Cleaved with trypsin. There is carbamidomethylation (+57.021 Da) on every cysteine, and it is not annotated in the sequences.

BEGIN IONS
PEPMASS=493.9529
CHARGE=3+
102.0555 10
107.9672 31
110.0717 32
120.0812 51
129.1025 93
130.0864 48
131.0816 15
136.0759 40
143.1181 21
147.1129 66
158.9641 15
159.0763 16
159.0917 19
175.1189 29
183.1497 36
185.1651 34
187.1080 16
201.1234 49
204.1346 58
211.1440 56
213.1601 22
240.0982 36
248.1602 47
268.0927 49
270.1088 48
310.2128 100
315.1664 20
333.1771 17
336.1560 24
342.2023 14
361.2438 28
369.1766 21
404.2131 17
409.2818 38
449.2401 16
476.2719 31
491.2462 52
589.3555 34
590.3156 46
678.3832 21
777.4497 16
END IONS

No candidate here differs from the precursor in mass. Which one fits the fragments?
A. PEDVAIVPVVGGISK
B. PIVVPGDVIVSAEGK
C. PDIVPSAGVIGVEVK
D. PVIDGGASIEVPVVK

PIVVPGDVIVSAEGK, listed as B. Matched ions (b and y): 1 for A, 11 for B, 1 for C and 2 for D.

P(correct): 99%
Annotation: Imm-E at 102.06 | y1-H2O at 129.10 | y1-NH3 at 130.09 | internal-SA-CO at 131.08 | y1 at 147.11 | internal-SA at 159.08 | a2 at 183.15 | internal-IV-CO at 185.17 | y2-NH3 at 187.11 | y2 at 204.13 | b2 at 211.14 | internal-IV at 213.16 | internal-PGD at 270.11 | b3 at 310.21 | y3-H2O at 315.17 | y3 at 333.18 | internal-VPGD at 369.18 | y4 at 404.21 | b4 at 409.28 | y5 at 491.25 | y6 at 590.32 | b7 at 678.38 | b8 at 777.45